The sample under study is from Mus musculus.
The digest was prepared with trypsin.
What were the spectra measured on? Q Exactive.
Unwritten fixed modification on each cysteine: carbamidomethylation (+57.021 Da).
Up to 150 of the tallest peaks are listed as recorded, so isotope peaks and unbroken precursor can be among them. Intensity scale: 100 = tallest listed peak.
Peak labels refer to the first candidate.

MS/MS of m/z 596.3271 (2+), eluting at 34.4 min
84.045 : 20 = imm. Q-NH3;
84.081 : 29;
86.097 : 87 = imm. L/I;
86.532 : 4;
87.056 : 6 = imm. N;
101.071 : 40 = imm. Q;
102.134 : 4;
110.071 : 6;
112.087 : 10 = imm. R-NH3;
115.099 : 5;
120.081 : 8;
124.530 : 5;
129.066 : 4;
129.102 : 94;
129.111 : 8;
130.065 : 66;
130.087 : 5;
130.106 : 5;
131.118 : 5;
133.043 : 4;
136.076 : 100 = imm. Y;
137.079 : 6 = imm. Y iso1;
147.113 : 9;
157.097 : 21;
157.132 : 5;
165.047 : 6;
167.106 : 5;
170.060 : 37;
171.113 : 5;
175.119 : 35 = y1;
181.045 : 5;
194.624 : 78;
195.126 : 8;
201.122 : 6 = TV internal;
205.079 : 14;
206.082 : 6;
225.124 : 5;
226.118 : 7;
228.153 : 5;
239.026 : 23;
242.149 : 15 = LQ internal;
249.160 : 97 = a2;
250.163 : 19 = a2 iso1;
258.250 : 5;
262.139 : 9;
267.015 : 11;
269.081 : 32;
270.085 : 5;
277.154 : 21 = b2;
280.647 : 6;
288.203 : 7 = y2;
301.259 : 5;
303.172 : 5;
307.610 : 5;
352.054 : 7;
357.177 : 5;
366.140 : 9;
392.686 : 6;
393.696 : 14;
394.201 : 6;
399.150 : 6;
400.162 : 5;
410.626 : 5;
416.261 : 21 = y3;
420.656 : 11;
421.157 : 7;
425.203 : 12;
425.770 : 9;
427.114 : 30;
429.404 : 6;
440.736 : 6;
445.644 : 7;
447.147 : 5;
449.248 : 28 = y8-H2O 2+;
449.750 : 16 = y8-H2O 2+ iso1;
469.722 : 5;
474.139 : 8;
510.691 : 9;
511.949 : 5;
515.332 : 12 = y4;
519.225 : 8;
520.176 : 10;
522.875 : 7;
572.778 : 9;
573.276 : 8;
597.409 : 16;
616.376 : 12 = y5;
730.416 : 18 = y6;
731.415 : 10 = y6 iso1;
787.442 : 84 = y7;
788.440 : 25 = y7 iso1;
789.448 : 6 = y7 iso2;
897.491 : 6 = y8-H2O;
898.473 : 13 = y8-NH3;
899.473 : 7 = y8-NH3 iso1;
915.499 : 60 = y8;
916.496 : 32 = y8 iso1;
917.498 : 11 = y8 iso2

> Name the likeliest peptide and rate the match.
YLQGNTVQLR
Conf.: very high, 99%

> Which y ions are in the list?
y1, y2, y3, y4, y5, y6, y7 and y8.